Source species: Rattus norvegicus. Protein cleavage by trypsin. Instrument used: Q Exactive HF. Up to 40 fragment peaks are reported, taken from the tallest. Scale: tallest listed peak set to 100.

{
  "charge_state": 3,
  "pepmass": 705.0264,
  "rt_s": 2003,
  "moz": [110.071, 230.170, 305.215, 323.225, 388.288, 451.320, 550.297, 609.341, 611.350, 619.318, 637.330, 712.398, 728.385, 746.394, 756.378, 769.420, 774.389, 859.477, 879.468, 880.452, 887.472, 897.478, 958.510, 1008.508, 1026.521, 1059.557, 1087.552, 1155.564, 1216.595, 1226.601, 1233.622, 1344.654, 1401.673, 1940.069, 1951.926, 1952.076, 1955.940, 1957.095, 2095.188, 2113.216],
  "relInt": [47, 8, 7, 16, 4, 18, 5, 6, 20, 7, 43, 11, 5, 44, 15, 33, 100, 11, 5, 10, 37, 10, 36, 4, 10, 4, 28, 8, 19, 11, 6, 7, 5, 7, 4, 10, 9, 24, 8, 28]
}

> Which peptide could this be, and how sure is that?
1. (+304.21)-MGGSHLAEEQGTC(+57.02)K(+304.21) - 99%

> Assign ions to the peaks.
  451.320 y1
  611.350 y2
  712.398 y3
  769.420 y4
  897.478 y5
  1026.521 y6
  1155.564 y7
  1226.601 y8
  550.297 b3
  637.330 b4
  774.389 b5
  887.472 b6
  958.510 b7
  1087.552 b8
  1216.595 b9
  1344.654 b10
  1401.673 b11
  879.468 y5-H2O
  880.452 y5-NH3
  1008.508 y6-H2O
  619.318 b4-H2O
  756.378 b5-H2O
  746.394 a5
  859.477 a6
  1059.557 a8
  110.071 imm. H
  305.215 cleaved tag